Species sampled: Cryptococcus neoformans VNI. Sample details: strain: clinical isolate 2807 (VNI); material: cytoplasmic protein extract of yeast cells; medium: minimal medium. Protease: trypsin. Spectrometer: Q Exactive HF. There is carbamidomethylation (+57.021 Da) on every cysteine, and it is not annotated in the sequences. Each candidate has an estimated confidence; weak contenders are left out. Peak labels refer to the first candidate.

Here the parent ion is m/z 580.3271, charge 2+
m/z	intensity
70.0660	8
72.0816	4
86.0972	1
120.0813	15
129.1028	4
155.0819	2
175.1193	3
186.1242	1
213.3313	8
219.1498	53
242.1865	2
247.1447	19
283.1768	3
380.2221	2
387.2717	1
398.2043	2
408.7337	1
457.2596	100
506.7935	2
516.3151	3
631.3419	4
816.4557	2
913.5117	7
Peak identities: 175.12 y1 +R | 387.27 y3 +VI | 516.32 y4 +E | 631.34 y5 +D | 380.22 y6²⁺ +K | 816.46 y7 +G | 408.73 y7²⁺ | 913.51 y8 +P | 457.26 y8²⁺ | 506.79 y9²⁺ +V | 247.14 b2 +FV | 219.15 a2 | 155.08 internal PG | 186.12 internal GK | 283.18 internal PGK | 398.20 internal PGKD | 70.07 Imm-P | 72.08 Imm-V | 86.10 Imm-L/I | 120.08 Imm-F
Peptide matches:
  FVPGKDEVIR - very high
Modifications: none; Molecular formula: C53H86N14O15; Calculated monoisotopic mass: 1158.6397 Da; Residues whose order the peaks leave open: V8-I9